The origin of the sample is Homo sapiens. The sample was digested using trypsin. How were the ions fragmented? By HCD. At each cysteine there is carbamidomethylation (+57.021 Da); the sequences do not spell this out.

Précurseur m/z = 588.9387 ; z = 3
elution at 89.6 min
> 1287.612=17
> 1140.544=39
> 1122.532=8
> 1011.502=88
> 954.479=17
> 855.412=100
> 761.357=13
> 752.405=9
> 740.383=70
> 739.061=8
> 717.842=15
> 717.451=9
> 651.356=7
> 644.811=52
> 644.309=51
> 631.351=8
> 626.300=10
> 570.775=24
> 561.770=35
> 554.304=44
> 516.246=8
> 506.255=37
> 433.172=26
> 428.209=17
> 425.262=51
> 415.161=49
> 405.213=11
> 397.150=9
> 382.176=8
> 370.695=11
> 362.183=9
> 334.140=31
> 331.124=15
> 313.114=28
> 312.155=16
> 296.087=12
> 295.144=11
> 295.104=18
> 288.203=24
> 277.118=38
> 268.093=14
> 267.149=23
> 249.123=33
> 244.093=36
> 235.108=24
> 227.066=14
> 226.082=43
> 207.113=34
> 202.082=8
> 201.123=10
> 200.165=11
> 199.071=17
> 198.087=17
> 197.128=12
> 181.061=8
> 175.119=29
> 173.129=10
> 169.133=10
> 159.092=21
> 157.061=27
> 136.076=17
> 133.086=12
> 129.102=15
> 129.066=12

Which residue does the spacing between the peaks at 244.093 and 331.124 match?
The gap comes to 87.031. The residue that fits is serine (S), residue mass 87.032.

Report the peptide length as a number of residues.
14 residues long.

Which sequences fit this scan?
1) (ac)-SNSFFEGVDWEHIR (99%)

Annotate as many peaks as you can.
y1 175.119
y2 288.203
y3 425.262
y4 554.304
y5 740.383
y5(2+) 370.695
y6 855.412
y6(2+) 428.209
y7 954.479
y8 1011.502
y8(2+) 506.255
y9 1140.544
y9(2+) 570.775
y10 1287.612
y10(2+) 644.309
y11(2+) 717.842
y12(2+) 761.357
b2 244.093
b3 331.124
y5-NH3(2+) 362.183
y9-H2O 1122.532
y9-H2O(2+) 561.770
b2-H2O 226.082
b2-NH3 227.066
b3-H2O 313.114
internal NS 202.082
internal SF-CO 207.113
internal SF 235.108
internal FE-CO 249.123
internal FF-CO 267.149
internal FE 277.118
internal FF 295.144
internal FEG 334.140
internal SFF 382.176
imm. W 159.092
y10(2+)+i 644.811

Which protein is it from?
Serine/threonine-protein kinase 38 (STK38, Q15208), residues 378 to 391.

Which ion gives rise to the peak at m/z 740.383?
The ion at m/z 740.383 is y5, corresponding to the last 5 residues (WEHIR), charge 1+.

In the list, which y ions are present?
y1, y2, y3, y4, y5, y6, y7, y8, y9, y10, y11 and y12.

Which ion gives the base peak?
It is y6 at m/z 855.412: the last 6 residues (DWEHIR), charge 1+.